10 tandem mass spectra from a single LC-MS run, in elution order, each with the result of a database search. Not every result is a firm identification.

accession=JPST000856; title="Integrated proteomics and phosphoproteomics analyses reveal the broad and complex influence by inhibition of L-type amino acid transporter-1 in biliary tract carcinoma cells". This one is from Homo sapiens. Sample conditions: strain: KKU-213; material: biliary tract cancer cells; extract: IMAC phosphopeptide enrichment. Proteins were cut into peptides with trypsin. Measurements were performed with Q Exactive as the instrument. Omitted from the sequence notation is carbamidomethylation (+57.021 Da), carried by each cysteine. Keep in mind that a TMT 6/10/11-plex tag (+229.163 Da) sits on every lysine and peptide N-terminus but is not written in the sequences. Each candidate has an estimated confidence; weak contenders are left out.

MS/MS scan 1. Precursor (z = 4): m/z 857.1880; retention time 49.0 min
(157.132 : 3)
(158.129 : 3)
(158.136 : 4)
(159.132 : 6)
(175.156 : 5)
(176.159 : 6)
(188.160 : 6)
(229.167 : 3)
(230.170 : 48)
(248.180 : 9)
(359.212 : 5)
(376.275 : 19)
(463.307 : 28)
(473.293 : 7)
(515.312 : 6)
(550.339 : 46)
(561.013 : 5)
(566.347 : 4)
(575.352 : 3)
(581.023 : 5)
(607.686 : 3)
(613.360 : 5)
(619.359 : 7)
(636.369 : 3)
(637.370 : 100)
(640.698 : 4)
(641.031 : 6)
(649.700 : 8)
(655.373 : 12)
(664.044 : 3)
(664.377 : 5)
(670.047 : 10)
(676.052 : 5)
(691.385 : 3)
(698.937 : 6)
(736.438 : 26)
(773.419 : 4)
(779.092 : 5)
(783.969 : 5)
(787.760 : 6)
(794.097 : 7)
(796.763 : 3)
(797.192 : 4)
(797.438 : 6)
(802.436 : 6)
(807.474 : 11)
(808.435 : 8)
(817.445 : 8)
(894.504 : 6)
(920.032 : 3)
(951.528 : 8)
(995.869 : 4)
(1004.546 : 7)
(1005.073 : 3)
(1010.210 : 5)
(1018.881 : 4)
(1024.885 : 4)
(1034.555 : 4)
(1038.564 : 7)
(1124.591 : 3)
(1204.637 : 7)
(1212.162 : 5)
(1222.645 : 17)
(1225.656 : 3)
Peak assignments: intact tag (230.170) | b1 (359.212) | y1 (376.275) | y2 (463.307) | b2 (515.312) | y3 (550.339) | y4-H2O (619.359) | y4 (637.370) | b8++ (698.937) | y5 (736.438) | b10-H3PO4++ (783.969) | y6 (807.474) | y7 (894.504) | y8 (951.528) | y9 (1038.564) | y11-H2O (1204.637) | y11 (1222.645)
Possible sequences:
#1 ERPVQSLKTS[Phospho]RDTS[Phospho]PSSGSAVSSSK | 0.50
#2 ERPVQSLKT[Phospho]SRDTS[Phospho]PSSGSAVSSSK | 0.20
#3 ERPVQSLKTS[Phospho]RDT[Phospho]SPSSGSAVSSSK | 0.05
Observed mass: 3424.723 Da

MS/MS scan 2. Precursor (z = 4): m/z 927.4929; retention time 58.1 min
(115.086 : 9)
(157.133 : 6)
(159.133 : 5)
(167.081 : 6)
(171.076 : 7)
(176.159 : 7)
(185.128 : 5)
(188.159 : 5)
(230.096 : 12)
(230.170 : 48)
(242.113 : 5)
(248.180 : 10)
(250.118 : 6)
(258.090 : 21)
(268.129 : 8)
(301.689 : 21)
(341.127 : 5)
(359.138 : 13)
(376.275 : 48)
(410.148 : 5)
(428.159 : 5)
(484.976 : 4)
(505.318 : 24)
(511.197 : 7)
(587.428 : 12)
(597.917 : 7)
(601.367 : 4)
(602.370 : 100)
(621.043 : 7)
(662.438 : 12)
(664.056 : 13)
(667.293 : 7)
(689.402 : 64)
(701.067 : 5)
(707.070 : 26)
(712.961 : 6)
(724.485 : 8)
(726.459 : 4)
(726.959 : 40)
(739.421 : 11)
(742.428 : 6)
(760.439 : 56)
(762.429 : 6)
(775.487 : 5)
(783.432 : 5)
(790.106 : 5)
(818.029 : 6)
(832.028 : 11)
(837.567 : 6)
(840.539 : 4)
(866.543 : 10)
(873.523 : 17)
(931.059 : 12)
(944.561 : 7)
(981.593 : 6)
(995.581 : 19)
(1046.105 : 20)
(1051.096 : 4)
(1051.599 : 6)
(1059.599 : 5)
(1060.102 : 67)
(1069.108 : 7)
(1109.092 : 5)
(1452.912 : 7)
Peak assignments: AI-CO internal (157.133) | AI internal (185.128) | PC-CO internal (230.096) | intact tag (230.170) | PC internal (258.090) | y3++ (301.689) | PCT-H2O internal (341.127) | PCT internal (359.138) | y1 (376.275) | b6+++ (484.976) | y2 (505.318) | b1 (587.428) | b4++ (597.917) | y3 (602.370) | b5++ (662.438) | y4 (689.402) | b2 (724.485) | b6++ (726.959) | y5-H2O (742.428) | y5 (760.439) | b7++ (775.487) | b8++ (832.028) | b3 (837.567) | b9-H3PO4++ (866.543) | y6 (873.523) | b10-H3PO4++ (931.059) | y7 (944.561) | b11-H3PO4++ (995.581) | b12-H3PO4++ (1060.102) | b12++ (1109.092) | b6 (1452.912)
Possible sequences:
#1 KHIKEEPLS[Phospho]EEEPCTSTAIASPEK | 0.99
Intensity explained: 73%; Observed mass: 3705.942 Da; Residues the ladder does not order: S9-E12, P13-T17

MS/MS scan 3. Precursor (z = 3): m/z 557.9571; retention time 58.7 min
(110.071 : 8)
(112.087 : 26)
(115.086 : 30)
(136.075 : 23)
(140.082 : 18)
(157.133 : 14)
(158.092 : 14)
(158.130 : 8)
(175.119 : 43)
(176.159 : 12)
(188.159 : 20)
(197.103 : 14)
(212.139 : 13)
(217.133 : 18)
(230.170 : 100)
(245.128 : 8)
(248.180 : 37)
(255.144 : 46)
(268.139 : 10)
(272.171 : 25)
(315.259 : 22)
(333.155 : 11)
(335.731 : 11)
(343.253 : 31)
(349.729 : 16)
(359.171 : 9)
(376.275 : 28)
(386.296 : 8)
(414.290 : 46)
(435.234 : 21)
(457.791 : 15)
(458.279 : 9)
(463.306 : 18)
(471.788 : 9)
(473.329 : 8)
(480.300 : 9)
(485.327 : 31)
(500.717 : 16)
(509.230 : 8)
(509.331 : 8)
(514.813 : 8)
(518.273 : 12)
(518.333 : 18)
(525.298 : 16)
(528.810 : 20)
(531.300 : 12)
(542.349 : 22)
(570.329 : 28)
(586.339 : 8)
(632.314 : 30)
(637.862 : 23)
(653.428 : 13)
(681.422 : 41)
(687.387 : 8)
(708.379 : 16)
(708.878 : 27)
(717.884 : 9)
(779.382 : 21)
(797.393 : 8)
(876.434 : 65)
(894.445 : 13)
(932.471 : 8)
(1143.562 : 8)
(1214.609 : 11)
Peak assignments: immonium R-NH3 (112.087) | immonium Y (136.075) | y1-NH3 (158.092) | y1 (175.119) | PF-CO internal (217.133) | intact tag (230.170) | PF internal (245.128) | y2-NH3 (255.144) | y2 (272.171) | a1 (315.259) | b1 (343.253) | b5++ (349.729) | PFN internal (359.171) | a2 (386.296) | b2 (414.290) | y3 (435.234) | b7++ (471.788) | b3 (485.327) | y4-H3PO4 (518.273) | p-H3PO4+++ (525.298) | b8++ (528.810) | b4 (542.349) | b9-H3PO4++ (570.329) | y5-H3PO4 (632.314) | b5-NH3 (681.422) | y6-H3PO4 (779.382) | y7-H3PO4 (876.434)
Possible sequences:
#1 LAAGRPFNT[Phospho]YPR | 0.99
Intensity explained: 59%; Observed mass: 1670.849 Da; Residues the ladder does not order: P6-F7

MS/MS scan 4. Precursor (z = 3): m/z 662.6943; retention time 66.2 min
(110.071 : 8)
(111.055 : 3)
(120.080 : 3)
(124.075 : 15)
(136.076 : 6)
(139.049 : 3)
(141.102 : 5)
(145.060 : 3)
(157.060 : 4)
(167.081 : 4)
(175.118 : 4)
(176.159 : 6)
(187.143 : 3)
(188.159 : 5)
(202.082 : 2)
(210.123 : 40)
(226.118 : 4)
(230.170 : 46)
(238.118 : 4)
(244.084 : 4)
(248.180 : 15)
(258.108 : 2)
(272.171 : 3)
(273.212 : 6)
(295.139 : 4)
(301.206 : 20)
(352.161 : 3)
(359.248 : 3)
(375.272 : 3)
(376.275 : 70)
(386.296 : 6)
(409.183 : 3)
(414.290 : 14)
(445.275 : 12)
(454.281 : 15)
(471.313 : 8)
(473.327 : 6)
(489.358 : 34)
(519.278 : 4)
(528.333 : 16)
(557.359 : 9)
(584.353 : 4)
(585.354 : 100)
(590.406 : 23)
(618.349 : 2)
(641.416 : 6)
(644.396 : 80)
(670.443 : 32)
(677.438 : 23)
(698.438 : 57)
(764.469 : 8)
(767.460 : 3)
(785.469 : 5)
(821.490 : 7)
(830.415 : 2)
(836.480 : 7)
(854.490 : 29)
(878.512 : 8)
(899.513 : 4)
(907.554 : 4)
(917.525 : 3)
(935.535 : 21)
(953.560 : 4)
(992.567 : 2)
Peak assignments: GS internal (145.060) | GGS internal (202.082) | intact tag (230.170) | a1 (273.212) | b1 (301.206) | y1-NH3 (359.248) | y1 (376.275) | a2 (386.296) | b2 (414.290) | b3 (471.313) | y2 (489.358) | b4 (528.333) | a5 (557.359) | b5 (585.354) | y3 (590.406) | a6 (670.443) | y4 (677.438) | b6 (698.438) | y5 (764.469) | b7-H2O (767.460) | b7 (785.469) | y6 (821.490) | b8-H3PO4 (854.490) | y7 (878.512) | y8-H2O (917.525) | y8 (935.535) | b9-H3PO4 (953.560)
Possible sequences:
#1 AIGGGLSS[Phospho]VGGGSSTIK | 0.95
Intensity explained: 65%; Observed mass: 1985.061 Da; Residues the ladder does not order: S8-V9

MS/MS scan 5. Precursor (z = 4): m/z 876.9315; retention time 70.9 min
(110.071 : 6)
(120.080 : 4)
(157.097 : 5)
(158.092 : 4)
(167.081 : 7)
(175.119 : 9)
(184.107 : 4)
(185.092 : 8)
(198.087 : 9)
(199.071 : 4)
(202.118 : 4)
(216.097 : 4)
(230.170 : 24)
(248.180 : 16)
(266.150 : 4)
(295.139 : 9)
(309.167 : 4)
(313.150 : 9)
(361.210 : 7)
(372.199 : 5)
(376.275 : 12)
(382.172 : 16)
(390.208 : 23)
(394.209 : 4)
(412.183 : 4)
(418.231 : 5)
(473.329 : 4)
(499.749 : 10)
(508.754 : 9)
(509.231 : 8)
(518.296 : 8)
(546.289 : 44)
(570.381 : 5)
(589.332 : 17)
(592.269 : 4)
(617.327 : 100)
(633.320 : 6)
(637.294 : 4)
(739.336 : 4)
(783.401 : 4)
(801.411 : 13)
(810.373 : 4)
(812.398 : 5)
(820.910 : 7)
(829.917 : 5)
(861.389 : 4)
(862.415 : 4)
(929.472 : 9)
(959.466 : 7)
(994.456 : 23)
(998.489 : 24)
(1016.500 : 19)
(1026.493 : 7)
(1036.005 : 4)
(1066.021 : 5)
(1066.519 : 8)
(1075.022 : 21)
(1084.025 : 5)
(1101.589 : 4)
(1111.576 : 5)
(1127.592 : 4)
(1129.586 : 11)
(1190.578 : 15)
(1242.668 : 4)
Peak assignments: immonium F (120.080) | SP-CO internal (157.097) | y1-NH3 (158.092) | SP-H2O internal (167.081) | y1 (175.119) | SP internal (185.092) | QS-H2O internal (198.087) | QS internal (216.097) | intact tag (230.170) | b1 (361.210) | y3-H2O (372.199) | y3 (390.208) | PAQD internal (412.183) | b2 (418.231) | a3 (518.296) | b3 (546.289) | a4 (589.332) | y5 (592.269) | b4 (617.327) | PAQDQP internal (637.294) | y6 (739.336) | b6-H3PO4 (783.401) | y7 (810.373) | y15-H2O++ (820.910) | y15++ (829.917) | y9 (994.456) | b8-H3PO4 (998.489) | y19-H2O++ (1026.493) | b9-H3PO4 (1111.576) | y11 (1190.578)
Possible sequences:
#1 MGQAPS[Phospho]QSLLP[Oxidation]PAQDQPRSPVPSAFSDQSR | 0.40
#2 MGQAPS[Phospho]QSLLPP[Oxidation]AQDQPRSPVPSAFSDQSR | 0.40
#3 MGQAPS[Phospho]QSLLPPAQDQP[Oxidation]RSPVPSAFSDQSR | 0.10
Observed mass: 3503.697 Da

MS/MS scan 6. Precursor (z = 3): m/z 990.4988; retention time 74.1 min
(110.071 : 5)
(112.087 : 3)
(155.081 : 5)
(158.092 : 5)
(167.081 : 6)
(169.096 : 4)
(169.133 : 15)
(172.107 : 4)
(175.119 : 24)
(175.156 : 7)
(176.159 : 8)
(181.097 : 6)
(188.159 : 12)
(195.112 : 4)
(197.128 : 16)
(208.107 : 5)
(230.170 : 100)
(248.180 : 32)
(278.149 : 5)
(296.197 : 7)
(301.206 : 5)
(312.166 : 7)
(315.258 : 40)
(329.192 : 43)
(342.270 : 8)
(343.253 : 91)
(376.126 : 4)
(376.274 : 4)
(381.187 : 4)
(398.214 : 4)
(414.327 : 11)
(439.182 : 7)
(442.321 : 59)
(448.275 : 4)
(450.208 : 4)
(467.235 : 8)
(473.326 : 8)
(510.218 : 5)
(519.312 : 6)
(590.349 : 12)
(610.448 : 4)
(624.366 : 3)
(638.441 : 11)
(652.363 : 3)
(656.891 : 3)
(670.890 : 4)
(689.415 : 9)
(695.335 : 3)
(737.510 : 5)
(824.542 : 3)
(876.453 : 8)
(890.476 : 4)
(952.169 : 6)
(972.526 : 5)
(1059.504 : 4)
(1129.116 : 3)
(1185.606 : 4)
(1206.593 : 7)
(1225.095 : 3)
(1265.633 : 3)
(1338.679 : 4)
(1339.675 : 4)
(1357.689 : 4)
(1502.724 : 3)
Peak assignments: immonium R-NH3 (112.087) | PG internal (155.081) | y1-NH3 (158.092) | VP-CO internal (169.133) | y1 (175.119) | VP internal (197.128) | intact tag (230.170) | VPV internal (296.197) | y3-NH3 (312.166) | a1 (315.258) | y3 (329.192) | b1 (343.253) | y4-H3PO4 (398.214) | a2 (414.327) | b2 (442.321) | a4 (610.448) | b4 (638.441) | b5 (737.510) | b6 (824.542) | b13++ (972.526)
Possible sequences:
#1 IVPVVSQSECKEEALQMSS[Phospho]PGR | 0.85
Intensity explained: 64%; Observed mass: 2968.475 Da; Residues the ladder does not order: P3-V4, Q7-E13, A14-S19, P20-G21

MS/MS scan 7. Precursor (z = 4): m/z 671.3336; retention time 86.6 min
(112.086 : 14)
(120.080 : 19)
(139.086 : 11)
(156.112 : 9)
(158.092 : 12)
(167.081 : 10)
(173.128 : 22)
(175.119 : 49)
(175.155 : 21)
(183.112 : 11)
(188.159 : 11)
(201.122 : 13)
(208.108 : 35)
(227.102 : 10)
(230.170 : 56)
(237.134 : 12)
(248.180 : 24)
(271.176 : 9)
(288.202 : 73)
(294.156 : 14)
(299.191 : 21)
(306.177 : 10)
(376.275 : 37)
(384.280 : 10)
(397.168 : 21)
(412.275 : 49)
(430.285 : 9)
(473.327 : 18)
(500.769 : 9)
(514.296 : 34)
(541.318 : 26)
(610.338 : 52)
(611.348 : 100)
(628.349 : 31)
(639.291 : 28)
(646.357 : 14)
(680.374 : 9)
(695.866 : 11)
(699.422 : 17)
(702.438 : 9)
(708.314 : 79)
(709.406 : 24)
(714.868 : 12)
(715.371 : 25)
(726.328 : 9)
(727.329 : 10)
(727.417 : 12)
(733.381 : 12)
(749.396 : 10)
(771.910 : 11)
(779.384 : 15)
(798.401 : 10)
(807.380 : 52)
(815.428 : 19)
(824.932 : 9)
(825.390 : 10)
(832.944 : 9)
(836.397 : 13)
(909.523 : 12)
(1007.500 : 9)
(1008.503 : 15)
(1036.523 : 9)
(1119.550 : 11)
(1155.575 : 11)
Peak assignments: immonium R-NH3 (112.086) | y1-NH3 (158.092) | LS-CO internal (173.128) | y1 (175.119) | LS-H2O internal (183.112) | LS internal (201.122) | PE internal (227.102) | intact tag (230.170) | y2-NH3 (271.176) | y2 (288.202) | y5++ (306.177) | b1 (397.168) | b2-H3PO4 (412.275) | y4 (514.296) | b3-H3PO4 (541.318) | y5 (611.348) | b4-H3PO4 (628.349) | b3 (639.291) | y6-H3PO4 (680.374) | b4-H2O (708.314) | b4 (726.328) | b5-H3PO4 (727.417) | b5-H2O (807.380) | b13-NH3++ (815.428) | b5 (825.390) | b7-H2O (1007.500)
Possible sequences:
#1 S[Phospho]LESVLSLGPRPTGGGSS[Phospho]PPEIR | 0.85
Intensity explained: 56%; Observed mass: 2681.305 Da; Residues the ladder does not order: L2-E3, L6-S18, P20-E21

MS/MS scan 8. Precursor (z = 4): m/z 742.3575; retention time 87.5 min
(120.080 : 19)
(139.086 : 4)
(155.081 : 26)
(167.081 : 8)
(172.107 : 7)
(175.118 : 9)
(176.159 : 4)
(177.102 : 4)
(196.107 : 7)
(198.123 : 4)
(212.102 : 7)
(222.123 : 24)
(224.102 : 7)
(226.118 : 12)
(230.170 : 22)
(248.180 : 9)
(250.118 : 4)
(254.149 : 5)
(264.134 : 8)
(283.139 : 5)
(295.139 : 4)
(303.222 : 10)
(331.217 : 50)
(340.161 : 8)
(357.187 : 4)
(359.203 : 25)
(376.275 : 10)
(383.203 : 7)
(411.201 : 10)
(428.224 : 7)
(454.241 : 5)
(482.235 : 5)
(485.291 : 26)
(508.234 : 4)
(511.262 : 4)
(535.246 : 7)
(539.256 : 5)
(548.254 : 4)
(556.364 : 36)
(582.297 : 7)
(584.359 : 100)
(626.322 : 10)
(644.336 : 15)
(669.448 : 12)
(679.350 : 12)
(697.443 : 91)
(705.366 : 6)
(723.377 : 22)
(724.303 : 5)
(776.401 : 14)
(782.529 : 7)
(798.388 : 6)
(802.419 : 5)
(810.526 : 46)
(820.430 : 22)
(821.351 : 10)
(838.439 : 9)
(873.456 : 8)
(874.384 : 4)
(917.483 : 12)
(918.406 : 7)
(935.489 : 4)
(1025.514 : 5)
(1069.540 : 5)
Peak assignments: immonium F (120.080) | PG internal (155.081) | y1 (175.118) | PGA internal (226.118) | intact tag (230.170) | PGV internal (254.149) | PGAG internal (283.139) | a1 (303.222) | b1 (331.217) | PGAGG internal (340.161) | y3 (359.203) | PGAGGA internal (411.201) | y4-H3PO4 (428.224) | b3 (485.291) | y9++ (508.234) | a4 (556.364) | b4 (584.359) | y6-H3PO4 (626.322) | a5 (669.448) | b5 (697.443) | y7-H3PO4 (723.377) | y6 (724.303) | a6 (782.529) | b6 (810.526) | y8-H3PO4 (820.430) | y7 (821.351) | y9-H3PO4 (917.483) | y8 (918.406)
Possible sequences:
#1 TPGVLLPGAGGAAGFGMTS[Phospho]PPPPTS[Phospho]PSR | 0.70
#2 TPGVLLPGAGGAAGFGMT[Phospho]SPPPPTS[Phospho]PSR | 0.20
Observed mass: 2965.401 Da

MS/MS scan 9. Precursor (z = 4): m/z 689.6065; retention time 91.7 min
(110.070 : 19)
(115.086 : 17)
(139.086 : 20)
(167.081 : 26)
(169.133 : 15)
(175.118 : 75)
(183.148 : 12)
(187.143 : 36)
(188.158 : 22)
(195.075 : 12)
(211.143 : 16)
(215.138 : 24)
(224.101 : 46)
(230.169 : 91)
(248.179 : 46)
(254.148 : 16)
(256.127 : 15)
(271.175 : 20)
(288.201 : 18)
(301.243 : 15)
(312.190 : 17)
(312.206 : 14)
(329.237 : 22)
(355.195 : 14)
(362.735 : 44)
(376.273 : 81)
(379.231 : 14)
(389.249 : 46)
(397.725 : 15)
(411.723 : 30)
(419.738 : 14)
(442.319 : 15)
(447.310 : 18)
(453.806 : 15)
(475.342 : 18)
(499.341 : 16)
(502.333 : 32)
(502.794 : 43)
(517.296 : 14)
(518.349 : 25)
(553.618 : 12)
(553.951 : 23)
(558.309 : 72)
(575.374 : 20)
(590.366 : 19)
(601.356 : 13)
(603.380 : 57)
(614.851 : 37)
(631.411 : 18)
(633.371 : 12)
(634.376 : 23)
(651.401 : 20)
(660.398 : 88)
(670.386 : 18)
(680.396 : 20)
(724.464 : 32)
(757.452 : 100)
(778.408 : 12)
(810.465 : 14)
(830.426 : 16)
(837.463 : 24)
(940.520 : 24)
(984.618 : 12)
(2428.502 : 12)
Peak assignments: y1 (175.118) | PL-CO internal (183.148) | LT-CO internal (187.143) | PL internal (211.143) | LT internal (215.138) | intact tag (230.169) | PGT internal (256.127) | y2-NH3 (271.175) | y2 (288.201) | a1 (301.243) | PLT internal (312.190) | b1 (329.237) | b5-H3PO4++ (362.735) | y7++ (379.231) | y3 (389.249) | b5++ (411.723) | b2 (442.319) | b3 (499.341) | y4 (502.333) | b8-H2O++ (558.309) | y5 (603.380) | b9-H2O++ (614.851) | b10-H3PO4++ (631.411) | y6 (660.398) | b10++ (680.396) | b5-H3PO4 (724.464) | y7 (757.452) | b13-H3PO4++ (810.465) | y9-H3PO4 (940.520)
Possible sequences:
#1 VLGRS[Phospho]PLTILQDDNS[Phospho]PGTLTLR | 0.98
Intensity explained: 58%; Observed mass: 2754.397 Da; Residues the ladder does not order: R4-S5, P6-L10, Q11-S15

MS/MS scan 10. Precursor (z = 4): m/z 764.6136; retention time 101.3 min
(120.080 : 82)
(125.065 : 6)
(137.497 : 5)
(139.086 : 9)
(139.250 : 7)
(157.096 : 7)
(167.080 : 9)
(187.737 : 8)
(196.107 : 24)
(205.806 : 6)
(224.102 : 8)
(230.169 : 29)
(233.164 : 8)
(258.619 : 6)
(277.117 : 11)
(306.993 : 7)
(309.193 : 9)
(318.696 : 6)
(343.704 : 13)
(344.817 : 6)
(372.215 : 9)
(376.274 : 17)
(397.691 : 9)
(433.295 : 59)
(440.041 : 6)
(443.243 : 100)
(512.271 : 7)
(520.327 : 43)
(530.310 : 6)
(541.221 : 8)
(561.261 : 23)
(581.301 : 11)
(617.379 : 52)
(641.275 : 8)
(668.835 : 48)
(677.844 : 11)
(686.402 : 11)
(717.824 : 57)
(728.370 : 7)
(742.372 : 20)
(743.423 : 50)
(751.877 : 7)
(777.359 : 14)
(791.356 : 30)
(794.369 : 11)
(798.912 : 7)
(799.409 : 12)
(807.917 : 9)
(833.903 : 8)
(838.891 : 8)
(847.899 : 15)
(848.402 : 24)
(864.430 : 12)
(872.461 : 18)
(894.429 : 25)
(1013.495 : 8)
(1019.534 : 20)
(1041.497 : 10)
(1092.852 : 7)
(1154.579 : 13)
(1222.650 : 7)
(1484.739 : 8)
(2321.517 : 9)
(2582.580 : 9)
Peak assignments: immonium F (120.080) | intact tag (230.169) | FE internal (277.117) | y4++ (309.193) | y5-H3PO4++ (343.704) | y6-H3PO4++ (372.215) | y1 (376.274) | b5++ (397.691) | y2 (433.295) | b3-H3PO4 (443.243) | b8-H3PO4++ (512.271) | y3 (520.327) | b3 (541.221) | b8++ (561.261) | PRPTE internal (581.301) | y4 (617.379) | PTEPTD internal (641.275) | b11-H3PO4++ (668.835) | y5-H3PO4 (686.402) | b11++ (717.824) | b12-H3PO4++ (742.372) | y6-H3PO4 (743.423) | b12++ (791.356) | b5 (794.369) | b13-H3PO4++ (798.912) | b13-H3PO4++ M+1 (799.409) | b13-H2O++ (838.891) | b13++ (847.899) | b13++ M+1 (848.402) | b14-H3PO4++ (864.430) | y7-H3PO4 (872.461) | y8-H3PO4 (1019.534)
Possible sequences:
#1 SGS[Phospho]PRPTEPTDFLMLFEGS[Phospho]PSGK | 0.90
#2 S[Phospho]GSPRPTEPTDFLMLFEGS[Phospho]PSGK | 0.10
Intensity explained: 75%; Observed mass: 3054.425 Da; Residues the ladder does not order: S1-S3, P4-R5, P6-E8, P9-D11, M14-S19